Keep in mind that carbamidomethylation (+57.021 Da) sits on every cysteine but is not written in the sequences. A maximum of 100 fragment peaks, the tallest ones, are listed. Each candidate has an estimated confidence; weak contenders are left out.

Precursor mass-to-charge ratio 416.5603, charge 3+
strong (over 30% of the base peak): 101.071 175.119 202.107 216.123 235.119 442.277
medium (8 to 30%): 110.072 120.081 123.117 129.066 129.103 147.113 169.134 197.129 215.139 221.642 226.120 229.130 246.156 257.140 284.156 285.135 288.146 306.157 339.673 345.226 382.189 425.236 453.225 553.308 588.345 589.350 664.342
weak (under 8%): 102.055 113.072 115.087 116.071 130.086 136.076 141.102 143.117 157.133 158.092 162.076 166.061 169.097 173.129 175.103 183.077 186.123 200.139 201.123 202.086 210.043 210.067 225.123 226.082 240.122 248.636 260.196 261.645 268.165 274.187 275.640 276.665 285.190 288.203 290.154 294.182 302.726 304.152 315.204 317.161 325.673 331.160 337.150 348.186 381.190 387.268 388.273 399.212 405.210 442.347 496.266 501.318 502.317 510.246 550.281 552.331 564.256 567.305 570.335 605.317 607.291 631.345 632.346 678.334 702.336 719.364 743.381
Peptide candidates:
1. APHFPQQPVAR [99%]
Modifications: none
Molecular formula: C57H86N18O14
Calculated mass: 1246.6571 Da
Precursor error: +1.6 ppm
Bonds covered: 9 of 10
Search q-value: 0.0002
Protein: Disorganized muscle protein 1 (dim-1, Q18066)
Protein positions: 322-332
Taxon: Caenorhabditis elegans
Precursor neutral mass: 1246.659 Da
Order taken from the database: A1-P2
Explained peaks: y1 = 175.12, y2 = 246.16, y3 = 345.23, y4 = 442.28, y4 2+ = 221.64, y5 = 570.34, b2 = 169.10, b3 = 306.16, b4 = 453.23, b5 = 550.28, b5 2+ = 275.64, b6 = 678.33, b6 2+ = 339.67, y1-NH3 = 158.09, y2-NH3 = 229.13, y5-NH3 = 553.31, b3-H2O = 288.15, b6-NH3 2+ = 331.16, a2 = 141.10, internal PVA = 268.17, internal PHF = 382.19, internal HFPQ = 510.25, imm Q = 101.07, imm H = 110.07, imm F = 120.08

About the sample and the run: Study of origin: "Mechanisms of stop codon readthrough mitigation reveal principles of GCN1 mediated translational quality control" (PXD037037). The study covers Caenorhabditis elegans and Homo sapiens. Proteins were proteolysed with trypsin. MS2 spectra: HCD, acquired on Q Exactive HF.